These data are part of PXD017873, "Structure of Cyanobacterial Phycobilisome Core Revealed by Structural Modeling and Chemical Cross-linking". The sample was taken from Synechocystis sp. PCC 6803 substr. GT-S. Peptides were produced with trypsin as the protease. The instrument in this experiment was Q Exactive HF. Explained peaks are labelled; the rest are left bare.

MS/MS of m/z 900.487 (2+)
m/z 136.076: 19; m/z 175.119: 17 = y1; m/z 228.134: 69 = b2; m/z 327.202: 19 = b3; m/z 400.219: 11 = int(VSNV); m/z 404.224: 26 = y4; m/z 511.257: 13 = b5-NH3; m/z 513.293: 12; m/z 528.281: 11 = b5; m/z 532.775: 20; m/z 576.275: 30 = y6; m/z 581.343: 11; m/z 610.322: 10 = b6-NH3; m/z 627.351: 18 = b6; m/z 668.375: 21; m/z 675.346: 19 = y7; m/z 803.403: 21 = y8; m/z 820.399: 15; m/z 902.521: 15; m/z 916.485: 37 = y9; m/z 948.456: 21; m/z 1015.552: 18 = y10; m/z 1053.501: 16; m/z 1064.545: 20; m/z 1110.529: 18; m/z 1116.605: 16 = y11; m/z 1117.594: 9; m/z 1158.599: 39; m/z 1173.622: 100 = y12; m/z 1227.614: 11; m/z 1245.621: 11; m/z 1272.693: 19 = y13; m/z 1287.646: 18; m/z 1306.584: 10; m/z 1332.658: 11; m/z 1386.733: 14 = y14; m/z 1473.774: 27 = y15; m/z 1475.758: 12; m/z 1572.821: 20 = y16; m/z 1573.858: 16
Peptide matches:
1. VQVSNVGTVLQVGDGTAR, very strong, 99%
Modified residues: none
Calculated monoisotopic mass: 1798.9537 Da
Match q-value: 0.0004
Organism: Synechocystis sp.
Peptide ends: one end was not made by the enzyme